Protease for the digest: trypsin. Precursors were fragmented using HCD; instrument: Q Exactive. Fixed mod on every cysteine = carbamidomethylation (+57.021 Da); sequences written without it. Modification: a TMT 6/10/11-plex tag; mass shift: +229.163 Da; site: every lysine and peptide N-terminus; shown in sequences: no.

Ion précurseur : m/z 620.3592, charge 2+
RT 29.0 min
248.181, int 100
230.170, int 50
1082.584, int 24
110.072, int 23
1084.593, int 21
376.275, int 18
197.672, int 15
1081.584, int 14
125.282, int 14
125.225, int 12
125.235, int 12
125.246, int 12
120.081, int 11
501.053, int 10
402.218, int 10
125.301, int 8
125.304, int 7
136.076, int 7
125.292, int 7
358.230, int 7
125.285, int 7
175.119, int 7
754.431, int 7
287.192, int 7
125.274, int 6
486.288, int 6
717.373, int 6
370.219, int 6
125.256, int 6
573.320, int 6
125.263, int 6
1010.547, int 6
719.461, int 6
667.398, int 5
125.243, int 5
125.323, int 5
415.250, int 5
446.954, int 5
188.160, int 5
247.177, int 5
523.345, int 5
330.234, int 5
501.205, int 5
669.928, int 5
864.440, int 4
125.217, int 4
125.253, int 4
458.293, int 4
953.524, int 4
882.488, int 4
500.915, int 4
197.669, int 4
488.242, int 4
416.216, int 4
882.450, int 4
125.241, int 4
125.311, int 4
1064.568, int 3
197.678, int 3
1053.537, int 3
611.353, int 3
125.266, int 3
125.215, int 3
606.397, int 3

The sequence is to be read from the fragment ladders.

The neutral mass calculated from the precursor m/z 620.3592 and charge 2+ is 1238.704 Da.

y series | from C-terminus | start H2O + H+ (19.018):
y1 376.275: +357.257 = K(+229.16)
y2 523.345: +147.070 = F
y4 667.398: +144.053 = a mass that would fit G + S
y5 754.431: +87.033 = S
y? 882.488: +128.057 = a mass that would fit Q, or A + G
y? 953.524: +71.036 = A
Step from the last y ion to MH+: 286.19 = G with the terminal +229.16

Starting from a proton (1.007), the b series reads from the N-terminus:
b1 287.192: +286.185 = G with the terminal +229.16
b2 358.230: +71.038 = A
b3 415.250: +57.020 = G
b4 486.288: +71.038 = A
b5 573.320: +87.032 = S
b7 717.373: +144.053 = a mass that would fit G + S
b8 864.440: +147.067 = F
Step from the last b ion to MH+ less water: 357.26 = K(+229.16)

So far the sequence reads GAGAS[gap 144.053]FK, with masses in place of the unread parts.

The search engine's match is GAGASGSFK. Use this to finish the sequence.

GS weighs 144.053, for the gap of 144.053.
Total: 1238.702 Da calculated, 1238.704 Da from the precursor.

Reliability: 99%
Matched peaks: 230.170 is intact tag, 376.275 is y1, 120.081 is imm(F), 358.230 is b2, 754.431 is y5, 287.192 is b1, 486.288 is b4, 717.373 is b7, 573.320 is b5, 667.398 is y4, 415.250 is b3, 523.345 is y2, 330.234 is a2, 864.440 is b8, 458.293 is a4, 953.524 is y8, 882.488 is y7, 611.353 is p-H2O^2+